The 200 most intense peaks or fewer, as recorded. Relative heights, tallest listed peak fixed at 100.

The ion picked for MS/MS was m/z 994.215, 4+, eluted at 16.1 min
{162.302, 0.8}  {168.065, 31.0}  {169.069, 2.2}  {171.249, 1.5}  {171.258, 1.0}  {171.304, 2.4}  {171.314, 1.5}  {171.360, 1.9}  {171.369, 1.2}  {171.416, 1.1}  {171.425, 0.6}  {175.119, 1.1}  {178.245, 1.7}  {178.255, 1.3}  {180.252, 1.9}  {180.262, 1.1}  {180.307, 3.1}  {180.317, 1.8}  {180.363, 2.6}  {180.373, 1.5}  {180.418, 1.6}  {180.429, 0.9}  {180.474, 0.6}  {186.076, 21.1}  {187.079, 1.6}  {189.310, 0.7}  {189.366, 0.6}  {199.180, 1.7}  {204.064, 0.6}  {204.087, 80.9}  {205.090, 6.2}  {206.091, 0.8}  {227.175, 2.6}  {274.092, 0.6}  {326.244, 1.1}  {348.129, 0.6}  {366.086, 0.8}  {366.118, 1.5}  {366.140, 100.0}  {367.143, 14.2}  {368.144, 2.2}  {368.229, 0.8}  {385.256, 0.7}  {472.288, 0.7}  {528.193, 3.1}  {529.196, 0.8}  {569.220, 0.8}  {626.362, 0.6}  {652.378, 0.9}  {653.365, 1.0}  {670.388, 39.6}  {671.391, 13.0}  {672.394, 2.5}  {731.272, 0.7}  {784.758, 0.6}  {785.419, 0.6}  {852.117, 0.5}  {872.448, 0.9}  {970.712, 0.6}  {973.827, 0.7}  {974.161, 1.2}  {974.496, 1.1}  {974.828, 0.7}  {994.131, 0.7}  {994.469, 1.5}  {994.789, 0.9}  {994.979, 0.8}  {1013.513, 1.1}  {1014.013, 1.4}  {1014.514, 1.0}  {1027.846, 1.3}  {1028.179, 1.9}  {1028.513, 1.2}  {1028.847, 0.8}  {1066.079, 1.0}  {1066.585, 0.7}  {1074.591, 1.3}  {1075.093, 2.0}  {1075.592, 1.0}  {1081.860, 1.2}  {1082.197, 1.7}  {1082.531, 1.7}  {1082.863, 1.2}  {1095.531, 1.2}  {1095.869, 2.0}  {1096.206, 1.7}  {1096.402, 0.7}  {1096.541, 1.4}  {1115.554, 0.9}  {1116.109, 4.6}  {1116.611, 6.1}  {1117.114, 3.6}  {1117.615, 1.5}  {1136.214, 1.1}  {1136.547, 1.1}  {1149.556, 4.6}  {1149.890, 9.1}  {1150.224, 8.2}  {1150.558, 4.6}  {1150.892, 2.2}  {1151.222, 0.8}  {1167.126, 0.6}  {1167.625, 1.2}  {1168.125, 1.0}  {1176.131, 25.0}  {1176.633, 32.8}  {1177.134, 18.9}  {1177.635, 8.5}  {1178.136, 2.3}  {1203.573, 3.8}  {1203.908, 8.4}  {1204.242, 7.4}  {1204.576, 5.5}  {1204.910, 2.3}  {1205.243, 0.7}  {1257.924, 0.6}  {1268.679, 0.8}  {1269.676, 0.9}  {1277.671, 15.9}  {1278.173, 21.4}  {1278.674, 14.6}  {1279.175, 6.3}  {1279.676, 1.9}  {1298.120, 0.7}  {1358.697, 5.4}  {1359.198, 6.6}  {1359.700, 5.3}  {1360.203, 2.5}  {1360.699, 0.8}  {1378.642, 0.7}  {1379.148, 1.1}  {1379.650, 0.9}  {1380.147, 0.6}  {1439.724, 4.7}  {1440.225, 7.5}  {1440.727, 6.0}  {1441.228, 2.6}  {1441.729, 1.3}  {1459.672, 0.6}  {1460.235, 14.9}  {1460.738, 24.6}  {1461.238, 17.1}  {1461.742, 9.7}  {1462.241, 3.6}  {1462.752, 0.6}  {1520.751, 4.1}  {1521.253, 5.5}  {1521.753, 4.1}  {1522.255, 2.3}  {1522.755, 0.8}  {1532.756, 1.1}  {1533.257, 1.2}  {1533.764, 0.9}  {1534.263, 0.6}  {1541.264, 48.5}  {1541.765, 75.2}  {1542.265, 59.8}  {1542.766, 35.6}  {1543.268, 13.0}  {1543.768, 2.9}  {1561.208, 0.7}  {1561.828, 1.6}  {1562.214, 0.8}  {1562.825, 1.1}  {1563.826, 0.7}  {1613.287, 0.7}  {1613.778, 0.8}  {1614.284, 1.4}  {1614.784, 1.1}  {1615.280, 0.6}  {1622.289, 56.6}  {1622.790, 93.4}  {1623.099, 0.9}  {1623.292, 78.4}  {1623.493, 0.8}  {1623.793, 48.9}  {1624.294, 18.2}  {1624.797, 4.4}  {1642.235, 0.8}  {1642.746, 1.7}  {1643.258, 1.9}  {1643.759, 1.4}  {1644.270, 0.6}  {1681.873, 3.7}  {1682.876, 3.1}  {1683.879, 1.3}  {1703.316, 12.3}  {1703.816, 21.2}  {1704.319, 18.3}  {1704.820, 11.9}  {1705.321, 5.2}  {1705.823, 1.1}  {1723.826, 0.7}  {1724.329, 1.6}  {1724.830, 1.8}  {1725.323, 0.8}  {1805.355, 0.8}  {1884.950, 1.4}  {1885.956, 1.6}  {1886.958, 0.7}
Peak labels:
y1 +R 175.12
y6 670.39
b2 +II 227.18
b3 +V 326.24
y6-NH3 653.37
a2 199.18
HexNAc-2H2O oxonium 168.07
HexNAc-H2O oxonium 186.08
HexNAc oxonium 204.09
HexHexNAc oxonium 366.14
Hex2HexNAc oxonium 528.19
Y0++ 1074.59
Y1++ 1176.13
Y2++ 1277.67
Y3++ 1358.70
Y4++ 1439.72
Y5++ 1520.75
HexNAc-2H2O oxonium isotope 169.07
HexNAc-H2O oxonium isotope 187.08
HexNAc oxonium isotope 205.09
HexNAc oxonium 2nd isotope 206.09
HexHexNAc oxonium isotope 367.14
HexHexNAc oxonium 2nd isotope 368.14
Hex2HexNAc oxonium isotope 529.20
y6 isotope 671.39
y6 2nd isotope 672.39
Y0++ isotope 1075.09
Y0++ 2nd isotope 1075.59
Y1++ isotope 1176.63
Y1++ 2nd isotope 1177.13
Y1++ 3rd isotope 1177.64
Y2++ isotope 1278.17
Y2++ 2nd isotope 1278.67
Y2++ 3rd isotope 1279.18
Y3++ isotope 1359.20
Y3++ 2nd isotope 1359.70
Y3++ 3rd isotope 1360.20
Y4++ isotope 1440.23
Y4++ 2nd isotope 1440.73
Y4++ 3rd isotope 1441.23
Y5++ isotope 1521.25
Y5++ 2nd isotope 1521.75
Y5++ 3rd isotope 1522.26
Assignment: IIVPLNNREN[Glycan:HexNAc5Hex5]ISDPTSPLR
Probability correct: 0.90
Modifications: an N-glycan of composition HexNAc5Hex5 on N10
Theoretical neutral mass: 3972.8309 Da
Intensity explained: 38%
Bonds covered: 4 of 18
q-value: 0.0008
Source protein: Immunoglobulin J chain (JCHAIN, P01591)
Observed mass: 3972.831 Da
Stretches of unproven order: P4-D13, P14-L18

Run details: The biological source of the sample is Homo sapiens. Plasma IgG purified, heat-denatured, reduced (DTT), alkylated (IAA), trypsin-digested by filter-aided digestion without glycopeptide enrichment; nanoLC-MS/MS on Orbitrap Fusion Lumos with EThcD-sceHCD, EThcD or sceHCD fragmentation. Sample conditions: material: blood plasma IgG; clinical group: healthy control. The protease used was trypsin. Note that the data were acquired on Orbitrap Fusion Lumos with HCD fragmentation.